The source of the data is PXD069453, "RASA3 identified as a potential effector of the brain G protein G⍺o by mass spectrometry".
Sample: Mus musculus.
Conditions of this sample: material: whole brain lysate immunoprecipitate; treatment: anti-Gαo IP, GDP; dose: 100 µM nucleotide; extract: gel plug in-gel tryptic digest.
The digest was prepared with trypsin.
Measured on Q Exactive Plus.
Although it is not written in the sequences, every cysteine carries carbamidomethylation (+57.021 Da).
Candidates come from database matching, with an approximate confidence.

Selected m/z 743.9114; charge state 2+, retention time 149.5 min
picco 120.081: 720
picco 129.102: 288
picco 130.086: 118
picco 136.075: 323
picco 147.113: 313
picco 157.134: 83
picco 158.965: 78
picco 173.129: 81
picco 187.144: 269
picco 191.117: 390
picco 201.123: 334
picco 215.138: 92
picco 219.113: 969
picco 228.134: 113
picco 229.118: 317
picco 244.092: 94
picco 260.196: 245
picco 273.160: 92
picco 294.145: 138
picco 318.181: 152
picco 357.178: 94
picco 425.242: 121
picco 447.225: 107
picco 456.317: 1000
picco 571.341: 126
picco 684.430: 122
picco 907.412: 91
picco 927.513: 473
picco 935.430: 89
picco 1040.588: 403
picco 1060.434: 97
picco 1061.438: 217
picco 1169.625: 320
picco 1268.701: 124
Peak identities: y1 +K = 147.113, y2 +L = 260.196, y4 +PV = 456.317, y5 +D = 571.341, y6 +L = 684.430, y8 +NE = 927.513, y9 +L = 1040.588, y10 +E = 1169.625, y11 +V = 1268.701, b2 +FA = 219.113, b3 +V = 318.181, b4 +E = 447.225, y1-H2O = 129.102, y1-NH3 = 130.086, a2 = 191.117, internal VE-CO = 201.123, internal LN = 228.134, internal VE = 229.118, internal NE = 244.092, internal ELN = 357.178, imm. F = 120.081
Rank 1: FAVELNELDPVLK
Certainty: 0.99
Modifications: none
Chemical formula: C69H111N15O21
Theoretical neutral mass: 1485.8079 Da
Explained intensity: 79%
Bonds covered: 9 of 12
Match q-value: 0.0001
Protein match: Oxysterol-binding protein-related protein 6 (Osbpl6, Q8BXR9)
Position in protein: 856-868
Organism: Mus musculus
Observed mass: 1485.808 Da
Residues whose order the peaks leave open: F1-A2, N6-E7, P10-V11